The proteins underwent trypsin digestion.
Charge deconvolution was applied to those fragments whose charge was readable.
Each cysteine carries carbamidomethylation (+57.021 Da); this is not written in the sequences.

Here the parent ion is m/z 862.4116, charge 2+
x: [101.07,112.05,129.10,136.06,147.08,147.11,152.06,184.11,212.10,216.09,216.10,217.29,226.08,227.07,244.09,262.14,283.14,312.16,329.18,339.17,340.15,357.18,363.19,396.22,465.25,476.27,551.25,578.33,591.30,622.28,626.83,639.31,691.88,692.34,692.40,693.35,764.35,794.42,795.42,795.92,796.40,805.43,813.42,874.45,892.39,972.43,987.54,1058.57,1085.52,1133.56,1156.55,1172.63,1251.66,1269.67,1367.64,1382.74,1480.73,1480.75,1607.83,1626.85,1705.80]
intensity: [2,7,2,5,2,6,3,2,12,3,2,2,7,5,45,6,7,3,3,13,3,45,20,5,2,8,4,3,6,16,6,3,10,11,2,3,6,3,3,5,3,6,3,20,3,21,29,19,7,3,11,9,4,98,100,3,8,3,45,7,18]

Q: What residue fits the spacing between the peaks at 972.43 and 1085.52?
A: The residue mass of leucine or isoleucine (L/I) is 113.08, which matches the gap of 113.09.

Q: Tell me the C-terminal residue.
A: K (lysine).

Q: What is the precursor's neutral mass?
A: Neutral mass = 2 × (m/z − 1.00728) = 1722.809 Da.

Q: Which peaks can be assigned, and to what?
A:
147.11  y(1) +K
262.14  y(2) +D
363.19  y(3) +T
476.27  y(4) +I
591.30  y(5) +D
805.43  y(7) +IT
972.43  y(8) +S[Phospho]
1085.52  y(9) +L
1156.55  y(10) +A
1367.64  y(12) +PN
1480.73  y(13) +L
244.09  b(2) +QD
357.18  b(3) +L
639.31  b(6) +PNA
129.10  y(1)-18
874.45  y(8)-98
987.54  y(9)-98
1058.57  y(10)-98
1269.67  y(12)-98
691.88  y(13)-98^2
226.08  b(2)-18
227.07  b(2)-17
339.17  b(3)-18
340.15  b(3)-17
551.25  b(5)-17
622.28  b(6)-17
101.07  a(1)
216.10  a(2)
329.18  a(3)
813.42  precursor-98^2
184.11  int. PN-28
212.10  int. PN
283.14  int. PNA
396.22  int. LPNA

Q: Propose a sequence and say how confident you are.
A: QDLPNALS[Phospho]ITDITDK (confidence 0.99)

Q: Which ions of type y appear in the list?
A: y1, y2, y3, y4, y5, y7, y8, y9, y10, y12 and y13.

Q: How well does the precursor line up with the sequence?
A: +0.5 ppm, based on a calculated m/z of 862.4111.

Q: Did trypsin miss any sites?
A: Count: 0.

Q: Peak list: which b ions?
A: b2, b3 and b6.